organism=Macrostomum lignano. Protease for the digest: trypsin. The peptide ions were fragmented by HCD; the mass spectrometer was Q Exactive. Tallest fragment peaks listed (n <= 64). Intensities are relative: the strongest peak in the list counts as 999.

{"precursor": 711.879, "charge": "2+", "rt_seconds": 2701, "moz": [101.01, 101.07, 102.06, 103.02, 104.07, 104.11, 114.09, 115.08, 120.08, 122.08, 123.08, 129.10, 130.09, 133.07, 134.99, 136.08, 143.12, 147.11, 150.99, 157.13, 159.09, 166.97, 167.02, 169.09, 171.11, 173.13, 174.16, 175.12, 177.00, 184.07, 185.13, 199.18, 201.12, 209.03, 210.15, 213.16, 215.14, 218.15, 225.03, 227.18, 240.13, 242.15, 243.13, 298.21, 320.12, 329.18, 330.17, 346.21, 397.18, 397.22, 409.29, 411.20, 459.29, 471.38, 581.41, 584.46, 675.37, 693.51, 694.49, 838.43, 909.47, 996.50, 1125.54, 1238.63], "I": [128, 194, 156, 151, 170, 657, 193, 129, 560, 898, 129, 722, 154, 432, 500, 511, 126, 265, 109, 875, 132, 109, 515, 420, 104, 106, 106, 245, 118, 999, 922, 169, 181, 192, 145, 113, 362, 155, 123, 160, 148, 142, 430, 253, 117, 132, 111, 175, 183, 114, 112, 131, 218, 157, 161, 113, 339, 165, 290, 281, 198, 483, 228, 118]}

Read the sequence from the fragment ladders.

Precursor neutral mass is 1421.743 Da (m/z 711.879, charge state 2+).

y ladder from the C-terminus, baseline water + proton = 19.018:
y1 147.11: +128.09 = K
y2 218.15: +71.04 = A
y3 346.21: +128.06 = Q
y4 459.29: +113.08 = L/I
y6 675.37: +216.08 = a gap that fits D + T, or E + S (order open)
y7 838.43: +163.06 = Y
y8 909.47: +71.04 = A
y9 996.50: +87.03 = S
y10 1125.54: +129.04 = E
y11 1238.63: +113.09 = L/I
Subtracting the last y ion from MH+: 184.12 = a gap that fits A + L/I (order open)

b-ion ladder, read starting at the N-terminus, from a single proton (1.007):
b2 185.13: +184.12 = a gap that fits A + L/I (order open)
b3 298.21: +113.08 = L/I

Result: [184.12]LESAY[216.08]LQAK, incomplete where a mass is shown. Leu and Ile weigh the same, so both are written L.

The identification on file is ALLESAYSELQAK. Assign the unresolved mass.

Gap 184.12 -> AL (184.121)
Gap 216.08 -> SE (216.075)
The whole peptide comes to 1421.740 Da, against 1421.743 measured.

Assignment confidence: confident
Peak assignments:
| m/z | ion |
|---|---|
| 147.11 | y1+ |
| 218.15 | y2+ |
| 346.21 | y3+ |
| 459.29 | y4+ |
| 675.37 | y6+ |
| 838.43 | y7+ |
| 909.47 | y8+ |
| 996.50 | y9+ |
| 1125.54 | y10+ |
| 1238.63 | y11+ |
| 185.13 | b2+ |
| 298.21 | b3+ |
| 129.10 | y1-H2O+ |
| 130.09 | y1-NH3+ |
| 201.12 | y2-NH3+ |
| 329.18 | y3-NH3+ |
| 157.13 | a2+ |
| 330.17 | internal LES |
| 101.07 | imm Q |
| 102.06 | imm E |
| 136.08 | imm Y |